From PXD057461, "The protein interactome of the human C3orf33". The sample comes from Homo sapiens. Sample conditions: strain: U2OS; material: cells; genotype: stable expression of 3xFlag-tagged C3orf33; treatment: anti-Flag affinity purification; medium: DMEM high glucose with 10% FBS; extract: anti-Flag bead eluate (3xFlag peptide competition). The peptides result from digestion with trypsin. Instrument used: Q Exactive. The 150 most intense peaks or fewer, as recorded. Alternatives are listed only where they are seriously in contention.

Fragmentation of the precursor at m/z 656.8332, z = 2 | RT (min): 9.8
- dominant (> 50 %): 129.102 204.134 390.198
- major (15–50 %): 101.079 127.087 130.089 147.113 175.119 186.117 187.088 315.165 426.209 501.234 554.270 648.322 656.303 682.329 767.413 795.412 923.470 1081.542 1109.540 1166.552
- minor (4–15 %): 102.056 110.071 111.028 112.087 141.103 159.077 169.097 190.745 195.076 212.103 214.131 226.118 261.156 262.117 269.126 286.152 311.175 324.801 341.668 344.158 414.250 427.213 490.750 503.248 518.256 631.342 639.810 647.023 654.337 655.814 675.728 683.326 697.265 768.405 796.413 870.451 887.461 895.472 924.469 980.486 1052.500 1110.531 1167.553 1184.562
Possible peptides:
* TFKATVQM(+15.99)EGGK (prob. 90%)
Modifications: oxidation on M8; Mass error: +1.9 ppm; Cleavages seen: 4 of 11; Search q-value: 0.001; From protein: Gastrotropin (FABP6, P51161); Protein positions: 79-90; Precursor neutral mass: 1311.652 Da
Peak annotations:
* 147.11 = y1
* 204.13 = y2
* 261.16 = y3
* 390.20 = y4
* 923.47 = b8
* 1052.50 = b9
* 1109.54 = b10
* 1166.55 = b11
* 129.10 = y1-H2O
* 631.34 = b6-NH3
* 895.47 = a8
* 1081.54 = a10
* 648.32 = prec-NH3^2+
* 102.06 = imm E
* 924.47 = b8 iso1
* 1167.55 = b11 iso1